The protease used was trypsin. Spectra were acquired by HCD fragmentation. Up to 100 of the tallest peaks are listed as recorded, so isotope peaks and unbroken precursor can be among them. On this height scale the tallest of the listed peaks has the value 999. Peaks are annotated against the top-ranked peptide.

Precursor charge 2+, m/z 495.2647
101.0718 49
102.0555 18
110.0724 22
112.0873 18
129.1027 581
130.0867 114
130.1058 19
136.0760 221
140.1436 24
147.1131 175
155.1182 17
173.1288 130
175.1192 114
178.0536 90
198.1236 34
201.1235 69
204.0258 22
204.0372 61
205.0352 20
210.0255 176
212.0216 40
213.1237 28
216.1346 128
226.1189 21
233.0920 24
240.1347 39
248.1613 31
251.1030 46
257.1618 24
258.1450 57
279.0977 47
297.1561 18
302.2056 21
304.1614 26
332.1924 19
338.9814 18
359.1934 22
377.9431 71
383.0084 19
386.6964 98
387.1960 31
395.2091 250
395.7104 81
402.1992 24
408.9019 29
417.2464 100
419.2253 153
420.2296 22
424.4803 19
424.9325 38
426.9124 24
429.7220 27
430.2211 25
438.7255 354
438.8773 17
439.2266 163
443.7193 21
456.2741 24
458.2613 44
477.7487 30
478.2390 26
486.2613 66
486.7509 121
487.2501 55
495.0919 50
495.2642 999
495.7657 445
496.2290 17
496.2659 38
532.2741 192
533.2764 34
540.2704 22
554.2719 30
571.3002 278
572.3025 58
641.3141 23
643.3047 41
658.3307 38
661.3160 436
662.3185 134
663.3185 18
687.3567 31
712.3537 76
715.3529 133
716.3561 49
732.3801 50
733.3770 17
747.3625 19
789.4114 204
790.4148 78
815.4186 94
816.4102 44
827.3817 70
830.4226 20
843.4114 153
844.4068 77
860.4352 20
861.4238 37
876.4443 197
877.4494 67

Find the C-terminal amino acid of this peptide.
That is lysine (K).

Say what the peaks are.
y1 +K: 147.1131
y3 +GQ: 332.1924
y4 +S: 419.2253
b3 +RLW: 456.2741
b4 +D: 571.3002
b5 +S: 658.3307
b6 +G: 715.3529
b7 +Q: 843.4114
y1-H2O: 129.1027
y1-NH3: 130.0867
y2-H2O: 257.1618
y2-NH3: 258.1450
y4-NH3: 402.1992
b4-NH3: 554.2719
a6: 687.3567
a7: 815.4186
prec-H2O(2+): 486.2613
prec-NH3(2+): 486.7509
prec(2+): 495.2642
Imm-Q: 101.0718
Imm-R-NH3: 112.0873
y1-H2O+i: 130.1058
y4+i: 420.2296
prec-NH3(2+)+i: 487.2501
prec(2+)+i: 495.7657
prec(2+)+2i: 496.2659
b4+i: 572.3025
b6+i: 716.3561

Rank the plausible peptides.
RLWDSGQK
Certainty: 0.99
Other candidates: nothing close

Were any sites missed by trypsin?
The sequence shows 1: after R1.

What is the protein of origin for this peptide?
Nucleus accumbens-associated protein 1 (NACC1, Q96RE7), residues 184 to 191.